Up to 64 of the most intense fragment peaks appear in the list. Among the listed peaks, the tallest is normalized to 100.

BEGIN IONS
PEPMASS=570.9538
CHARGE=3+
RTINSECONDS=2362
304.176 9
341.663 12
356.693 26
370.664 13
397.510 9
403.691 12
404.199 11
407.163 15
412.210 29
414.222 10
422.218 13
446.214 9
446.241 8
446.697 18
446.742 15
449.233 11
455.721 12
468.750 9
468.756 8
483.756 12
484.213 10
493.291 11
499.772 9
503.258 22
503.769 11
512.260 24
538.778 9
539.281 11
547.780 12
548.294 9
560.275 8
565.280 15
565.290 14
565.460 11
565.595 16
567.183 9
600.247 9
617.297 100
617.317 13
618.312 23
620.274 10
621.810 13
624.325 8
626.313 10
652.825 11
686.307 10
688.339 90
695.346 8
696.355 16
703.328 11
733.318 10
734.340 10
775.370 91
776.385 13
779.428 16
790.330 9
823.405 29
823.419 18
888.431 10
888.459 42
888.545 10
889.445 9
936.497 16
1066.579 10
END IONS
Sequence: AEHLPFQLSAGEQQR
Reliability: very likely
Not ruled out: none found
Modified residues: none
Molecular formula: C74H115N23O24
Theoretical neutral mass: 1709.8485 Da
Precursor mass error: -5.2 ppm
Bond coverage: 6 of 14
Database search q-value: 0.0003
Organism: Candidatus Lokiarchaeum
Observed mass: 1709.840 Da
Order not shown by the fragments: A1-F6, E12-R15
Peak assignments: 617.297: y_5, 775.370: y_7, 688.339: y_6, 888.459: y_8, 412.210: b_7^2, 823.405: b_7, 512.260: b_9^2, 503.258: b_9-H2O^2, 936.497: b_8, 565.280: p-NH3^3, 621.810: y_11-H2O^2, 547.780: b_10^2, 403.691: b_7-NH3^2, 539.281: b_10-NH3^2, 538.778: b_10-H2O^2, 468.750: b_8^2, 560.275: y_4, 695.346: b_6

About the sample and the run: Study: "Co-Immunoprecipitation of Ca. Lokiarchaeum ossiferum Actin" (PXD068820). Species: Candidatus Lokiarchaeum ossiferum. The sample: material: formaldehyde-crosslinked cell lysate; treatment: anti-Lokiactin antibody pull-down; extract: immunoprecipitation, on-bead digest. The peptides result from digestion with trypsin. What were the spectra measured on? timsTOF HT.